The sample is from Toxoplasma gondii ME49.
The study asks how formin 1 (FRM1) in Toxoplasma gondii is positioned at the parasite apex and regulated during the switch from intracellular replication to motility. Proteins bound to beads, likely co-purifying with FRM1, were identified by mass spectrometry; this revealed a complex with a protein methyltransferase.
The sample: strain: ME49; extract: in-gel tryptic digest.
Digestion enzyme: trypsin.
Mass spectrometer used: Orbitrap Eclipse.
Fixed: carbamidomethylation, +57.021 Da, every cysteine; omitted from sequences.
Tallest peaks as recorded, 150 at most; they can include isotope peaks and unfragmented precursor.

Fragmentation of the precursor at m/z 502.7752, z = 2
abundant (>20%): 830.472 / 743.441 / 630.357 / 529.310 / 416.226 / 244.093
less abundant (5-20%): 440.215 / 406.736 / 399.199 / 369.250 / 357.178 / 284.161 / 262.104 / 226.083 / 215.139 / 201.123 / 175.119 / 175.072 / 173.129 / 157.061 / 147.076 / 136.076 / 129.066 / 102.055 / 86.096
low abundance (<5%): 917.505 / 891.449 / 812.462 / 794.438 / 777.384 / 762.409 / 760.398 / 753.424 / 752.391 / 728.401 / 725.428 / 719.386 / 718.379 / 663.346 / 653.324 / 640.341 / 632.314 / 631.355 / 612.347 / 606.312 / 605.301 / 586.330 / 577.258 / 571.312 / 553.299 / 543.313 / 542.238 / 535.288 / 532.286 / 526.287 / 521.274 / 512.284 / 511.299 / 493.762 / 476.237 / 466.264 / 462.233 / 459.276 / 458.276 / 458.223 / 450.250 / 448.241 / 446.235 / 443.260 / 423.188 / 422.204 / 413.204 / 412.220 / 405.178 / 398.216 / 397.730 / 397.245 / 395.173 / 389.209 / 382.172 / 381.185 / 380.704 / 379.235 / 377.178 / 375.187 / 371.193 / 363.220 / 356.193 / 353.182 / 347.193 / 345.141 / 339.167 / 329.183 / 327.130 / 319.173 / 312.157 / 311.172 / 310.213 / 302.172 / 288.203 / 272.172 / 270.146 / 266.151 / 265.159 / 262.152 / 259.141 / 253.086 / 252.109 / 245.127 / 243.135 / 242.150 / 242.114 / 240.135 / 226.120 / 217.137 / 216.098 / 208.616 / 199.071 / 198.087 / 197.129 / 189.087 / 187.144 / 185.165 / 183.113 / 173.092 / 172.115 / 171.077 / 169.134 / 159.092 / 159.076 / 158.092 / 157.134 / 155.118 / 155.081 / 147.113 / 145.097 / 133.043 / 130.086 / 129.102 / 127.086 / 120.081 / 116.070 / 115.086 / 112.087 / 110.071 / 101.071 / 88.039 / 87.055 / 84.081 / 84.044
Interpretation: SSSLTLPGSR (fairly high)
Modified residues: none | Calculated monoisotopic mass: 1003.5298 Da | Intensity explained: 72% | Bonds covered: 9 of 9 | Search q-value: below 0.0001 | Protein: Trichohyalin (TGME49_225200, S8EXC3) | Species: Toxoplasma gondii | Observed mass: 1003.536 Da
Identified fragments:
175.119  y1
262.152  y2
319.173  y3
416.226  y4
529.310  y5
265.159  y5^2+
630.357  y6
743.441  y7
830.472  y8
917.505  y9
175.072  b2
262.104  b3
375.187  b4
476.237  b5
158.092  y1-NH3
245.127  y2-NH3
398.216  y4-H2O
399.199  y4-NH3
511.299  y5-H2O
512.284  y5-NH3
612.347  y6-H2O
725.428  y7-H2O
363.220  y7-H2O^2+
812.462  y8-H2O
406.736  y8-H2O^2+
450.250  y9-H2O^2+
157.061  b2-H2O
244.093  b3-H2O
357.178  b4-H2O
458.223  b5-H2O
571.312  b6-H2O
147.076  a2
347.193  a4
448.241  a5
493.762  prec-H2O^2+
127.086  internal PG-CO
155.081  internal PG
173.129  internal SL-CO
183.113  internal SL-H2O
187.144  internal LT-CO
197.129  internal LT-H2O
201.123  internal SL
215.139  internal LT
242.114  internal PGS
284.161  internal SLT-H2O
302.172  internal SLT
86.096  imm L/I
112.087  imm R-NH3